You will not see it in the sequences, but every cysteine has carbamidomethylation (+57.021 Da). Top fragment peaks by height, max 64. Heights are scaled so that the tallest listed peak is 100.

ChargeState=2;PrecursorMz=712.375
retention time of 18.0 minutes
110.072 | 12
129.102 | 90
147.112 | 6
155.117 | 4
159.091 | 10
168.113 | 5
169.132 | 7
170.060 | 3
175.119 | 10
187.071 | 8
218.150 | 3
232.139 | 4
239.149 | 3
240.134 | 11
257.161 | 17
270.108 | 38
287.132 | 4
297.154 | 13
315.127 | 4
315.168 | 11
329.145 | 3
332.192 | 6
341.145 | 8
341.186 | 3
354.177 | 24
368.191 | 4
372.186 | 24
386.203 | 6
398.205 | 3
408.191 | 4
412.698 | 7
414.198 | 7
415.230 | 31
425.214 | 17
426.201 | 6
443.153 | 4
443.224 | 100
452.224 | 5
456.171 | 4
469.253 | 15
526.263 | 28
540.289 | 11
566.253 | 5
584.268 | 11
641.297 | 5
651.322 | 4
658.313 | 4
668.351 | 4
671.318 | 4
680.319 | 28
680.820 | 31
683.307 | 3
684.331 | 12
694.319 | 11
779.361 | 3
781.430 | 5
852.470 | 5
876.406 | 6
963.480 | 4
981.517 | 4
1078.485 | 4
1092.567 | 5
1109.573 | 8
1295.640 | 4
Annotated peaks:
- y(1) +K, 147.112
- y(2) +A, 218.150
- y(3) +N, 332.192
- y(4) +H, 469.253
- y(5) +A, 540.289
- y(6) +Q, 668.351
- y(7) +L, 781.430
- y(8) +A, 852.470
- y(10) +EQ, 1109.573
- y(11) +W, 1295.640
- b(9), 1092.567
- y(1)-H2O, 129.102
- y(3)-NH3, 315.168
- y(4)-NH3, 452.224
- y(6)-NH3, 651.322
- H immonium, 110.072
- W immonium, 159.091
Plausible peptides:
#1 KWEQALQAHNAK [98%]
Modifications: none; Explained intensity: 27%

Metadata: Fragmented by HCD. Origin: chemical peptide synthesis.